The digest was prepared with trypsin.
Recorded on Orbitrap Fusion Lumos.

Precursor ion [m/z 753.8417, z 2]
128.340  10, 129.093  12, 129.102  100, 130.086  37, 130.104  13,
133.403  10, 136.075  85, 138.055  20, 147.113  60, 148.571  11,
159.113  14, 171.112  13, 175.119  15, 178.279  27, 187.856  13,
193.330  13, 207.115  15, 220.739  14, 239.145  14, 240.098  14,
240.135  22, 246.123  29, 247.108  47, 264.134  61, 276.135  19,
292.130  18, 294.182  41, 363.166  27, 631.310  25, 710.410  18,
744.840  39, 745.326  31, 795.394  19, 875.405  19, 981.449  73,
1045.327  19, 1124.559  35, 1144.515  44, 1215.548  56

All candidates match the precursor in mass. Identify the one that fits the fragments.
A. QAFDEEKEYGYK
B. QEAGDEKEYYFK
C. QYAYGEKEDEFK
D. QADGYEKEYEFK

Best fit: C
Matching b and y ions: 1 for A, 2 for B, 8 for C and 2 for D.

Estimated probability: 99%
Assigned peaks: 129.10: y1-H2O; 130.09: y1-NH3; 130.10: y1-H2O M+1; 136.08: Y immonium; 147.11: y1; 264.13: a2; 292.13: b2; 294.18: y2; 363.17: b3; 744.84: parent-H2O^2+; 745.33: parent-NH3^2+; 795.39: y6; 981.45: y8; 1144.52: y9; 1215.55: y10